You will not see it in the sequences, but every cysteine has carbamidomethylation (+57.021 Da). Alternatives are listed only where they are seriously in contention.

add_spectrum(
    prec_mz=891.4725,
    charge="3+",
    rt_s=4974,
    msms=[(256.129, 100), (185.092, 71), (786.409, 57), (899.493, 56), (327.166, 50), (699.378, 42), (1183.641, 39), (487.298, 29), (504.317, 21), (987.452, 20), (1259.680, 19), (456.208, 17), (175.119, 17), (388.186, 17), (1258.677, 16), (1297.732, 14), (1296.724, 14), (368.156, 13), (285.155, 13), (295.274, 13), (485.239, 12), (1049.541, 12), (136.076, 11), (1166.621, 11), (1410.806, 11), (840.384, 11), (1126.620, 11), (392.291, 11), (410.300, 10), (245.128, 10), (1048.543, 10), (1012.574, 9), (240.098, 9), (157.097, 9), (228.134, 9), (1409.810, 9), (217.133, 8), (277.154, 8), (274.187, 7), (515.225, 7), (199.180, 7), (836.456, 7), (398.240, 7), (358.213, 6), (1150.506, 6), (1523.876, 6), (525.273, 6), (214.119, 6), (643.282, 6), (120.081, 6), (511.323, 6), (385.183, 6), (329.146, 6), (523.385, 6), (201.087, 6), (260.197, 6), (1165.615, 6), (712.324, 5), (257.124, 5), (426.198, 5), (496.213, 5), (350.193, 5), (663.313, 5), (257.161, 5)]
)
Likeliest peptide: (ac)-AAAAEQQQFYLLLGNLLSPDNVVR, probability 0.99
Modified residues: acetylation on the N-terminus
Chemical formula: C120H190N32O37
Monoisotopic mass: 2671.3970 Da
Bond coverage: 19 of 23
From protein: Importin-5 (IPO5, O00410)
Location: 3-26
Organism: Homo sapiens
Residues whose order the peaks leave open: A1-A2, P19-D20, N21-V22
Marked peaks:
ion	m/z
imm(F)	120.081
imm(Y)	136.076
a(2)	157.097
y(1)	175.119
b(2)	185.092
int(AE)	201.087
int(NV)	214.119
a(3)	228.134
b(3)	256.129
int(QQ)	257.124
y(2)-NH3	257.161
y(2)	274.187
int(YL)	277.154
int(LGN)	285.155
b(4)	327.166
int(AEQ)	329.146
y(6)^2	350.193
int(QQQ)	385.183
int(LLGN)	398.240
int(PDNV)	426.198
b(5)	456.208
y(4)	487.298
y(6)	699.378
b(7)	712.324
y(7)	786.409
b(8)	840.384
y(8)	899.493
b(9)	987.452
y(9)	1012.574
y(10)	1126.620
b(10)	1150.506
y(11)-NH3	1166.621
y(11)	1183.641
y(12)	1296.724
y(12) isotope	1297.732
y(13)	1409.810
y(13) isotope	1410.806

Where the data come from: The specimen is from Homo sapiens. The sample: clinical group: histologically normal; time: adult; material: testis; extract: basic reversed-phase peptide fractionation; method: basic reversed-phase fractionation, LTQ Orbitrap Elite; fraction: 13. Fragmentation by HCD.